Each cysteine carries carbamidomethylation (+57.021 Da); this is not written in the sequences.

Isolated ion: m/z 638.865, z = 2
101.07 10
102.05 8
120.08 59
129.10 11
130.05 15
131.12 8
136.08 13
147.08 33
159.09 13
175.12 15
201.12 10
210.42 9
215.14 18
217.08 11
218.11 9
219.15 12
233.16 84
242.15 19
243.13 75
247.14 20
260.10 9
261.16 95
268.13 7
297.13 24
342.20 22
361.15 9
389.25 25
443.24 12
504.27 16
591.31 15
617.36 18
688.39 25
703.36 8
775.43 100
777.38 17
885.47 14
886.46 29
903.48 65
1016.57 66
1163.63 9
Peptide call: IFIQSAIDTLR
Estimated probability: 99%
Molecular formula: C58H97N15O17 | Intensity explained: 66% | Protein: Acidic mammalian chitinase-like (LOC116305530, A0A6P8IZG9) | Location: 120-130 | Order taken from the database: T9-L10
Explained peaks: 101.07 [immonium Q], 120.08 [immonium F], 175.12 [y1], 215.14 [TL internal], 217.08 [DT internal], 233.16 [a2], 242.15 [IQ internal], 261.16 [b2], 389.25 [y3], 443.24 [y8-H2O++], 504.27 [y4], 617.36 [y5], 688.39 [y6], 775.43 [y7], 885.47 [y8-H2O], 886.46 [y8-NH3], 903.48 [y8], 1016.57 [y9], 1163.63 [y10]

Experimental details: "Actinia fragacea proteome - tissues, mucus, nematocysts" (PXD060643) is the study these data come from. Taxon: Actinia fragacea. Experimental condition: extract: SDT buffer protein extract, trypsin digest. Cleaved with trypsin. Instrument and fragmentation method: Q Exactive HF, HCD.